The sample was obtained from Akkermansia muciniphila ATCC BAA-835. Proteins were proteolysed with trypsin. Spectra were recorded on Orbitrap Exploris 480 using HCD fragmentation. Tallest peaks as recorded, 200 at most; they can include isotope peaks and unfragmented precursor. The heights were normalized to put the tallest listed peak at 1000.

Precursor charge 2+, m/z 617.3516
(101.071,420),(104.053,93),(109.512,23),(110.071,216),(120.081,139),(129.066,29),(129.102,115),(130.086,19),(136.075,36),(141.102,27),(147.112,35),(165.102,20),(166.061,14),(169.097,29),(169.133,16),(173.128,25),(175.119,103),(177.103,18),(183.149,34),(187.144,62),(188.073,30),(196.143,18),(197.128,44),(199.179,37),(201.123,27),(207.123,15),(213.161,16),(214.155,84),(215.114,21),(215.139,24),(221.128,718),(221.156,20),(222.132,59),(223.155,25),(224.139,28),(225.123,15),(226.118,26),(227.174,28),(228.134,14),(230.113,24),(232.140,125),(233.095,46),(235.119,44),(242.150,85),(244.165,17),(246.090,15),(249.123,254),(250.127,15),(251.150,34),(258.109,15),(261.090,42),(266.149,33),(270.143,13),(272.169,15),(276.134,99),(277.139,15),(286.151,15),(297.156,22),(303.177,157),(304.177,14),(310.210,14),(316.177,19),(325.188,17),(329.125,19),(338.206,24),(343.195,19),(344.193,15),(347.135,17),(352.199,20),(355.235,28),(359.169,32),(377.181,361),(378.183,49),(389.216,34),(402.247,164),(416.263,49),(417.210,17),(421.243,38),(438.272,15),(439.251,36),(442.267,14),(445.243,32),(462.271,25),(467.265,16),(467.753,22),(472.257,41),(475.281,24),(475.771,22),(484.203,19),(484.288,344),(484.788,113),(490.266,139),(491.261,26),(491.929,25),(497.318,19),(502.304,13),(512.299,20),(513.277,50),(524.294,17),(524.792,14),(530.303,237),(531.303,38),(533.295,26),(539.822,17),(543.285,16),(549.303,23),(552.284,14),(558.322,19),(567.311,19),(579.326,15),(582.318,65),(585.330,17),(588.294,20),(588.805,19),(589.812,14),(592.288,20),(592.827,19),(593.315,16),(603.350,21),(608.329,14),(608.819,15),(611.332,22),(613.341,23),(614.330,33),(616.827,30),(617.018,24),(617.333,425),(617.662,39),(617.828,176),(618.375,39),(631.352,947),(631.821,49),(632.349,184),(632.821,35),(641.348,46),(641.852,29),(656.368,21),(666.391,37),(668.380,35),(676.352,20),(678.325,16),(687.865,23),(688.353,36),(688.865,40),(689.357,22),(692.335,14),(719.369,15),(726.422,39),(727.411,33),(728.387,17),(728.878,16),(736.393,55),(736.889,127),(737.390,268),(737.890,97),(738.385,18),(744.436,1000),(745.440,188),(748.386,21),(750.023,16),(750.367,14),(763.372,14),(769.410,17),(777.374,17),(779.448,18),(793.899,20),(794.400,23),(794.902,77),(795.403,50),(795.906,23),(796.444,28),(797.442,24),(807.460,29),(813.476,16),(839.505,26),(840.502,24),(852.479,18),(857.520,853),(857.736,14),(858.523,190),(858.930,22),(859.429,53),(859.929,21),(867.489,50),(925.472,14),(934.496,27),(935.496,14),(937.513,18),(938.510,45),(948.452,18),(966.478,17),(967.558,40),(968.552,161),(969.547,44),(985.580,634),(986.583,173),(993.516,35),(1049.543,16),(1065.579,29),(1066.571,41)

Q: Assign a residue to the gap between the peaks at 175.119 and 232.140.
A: A gap of 57.021 fits glycine (G), residue mass 57.021.

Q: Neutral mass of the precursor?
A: Evaluating 2 × (m/z − 1.00728) gives 1232.689 Da.

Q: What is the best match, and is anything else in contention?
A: TFQLLTQVAGR
ID confidence: high, 99%

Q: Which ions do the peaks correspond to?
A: y7+ 744.436, y6+ 631.352, y8+ 857.520, a2+ 221.128, y9+ 985.580, imm(Q) 101.071, b3+ 377.181, y9-H2O++ 484.288, b2+ 249.123, y5+ 530.303, y8+ M+1 858.523, y7+ M+1 745.440, y6+ M+1 632.349, y9+ M+1 986.583, y4+ 402.247, y9-NH3+ 968.552, y3+ 303.177, b4+ 490.266, imm(F) 120.081, y2+ 232.140, y9-H2O++ M+1 484.788, y1+ 175.119, internal FQ 276.134, internal QL 242.150, internal QL-CO 214.155, internal LT-CO 187.144, a2+ M+1 222.132, y5-NH3+ 513.277, b3+ M+1 378.183, y9-NH3+ M+1 969.547, internal LT-H2O 197.128, b4-H2O+ 472.257, y9-H2O+ 967.558, y7-H2O+ 726.422, y5+ M+1 531.303, internal LL-CO 199.179, internal FQL 389.216, y6-NH3+ 614.330, y7-NH3+ 727.411, b3-H2O+ 359.169, internal AG 129.066, internal QLL 355.235, internal LL 227.174, y8-H2O+ 839.505, a4+ 462.271, internal TQ 230.113, internal LT 215.139, y8-H2O+ M+1 840.502, y6-H2O+ 613.341, b5+ 603.350, y2-NH3+ 215.114, y6++ 316.177, internal LTQ 343.195, internal LTQ-H2O 325.188, internal FQ M+1 277.139, b2+ M+1 250.127, y3-NH3+ 286.151, internal QV 228.134, y3+ M+1 304.177, internal LTQV 442.267, internal FQLL 502.304

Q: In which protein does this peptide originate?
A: Replication restart protein PriA (priA, B2ULA1), residues 584 to 594.

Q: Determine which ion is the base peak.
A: m/z 744.436: y7+, the last 7 residues (LTQVAGR), charge 1+.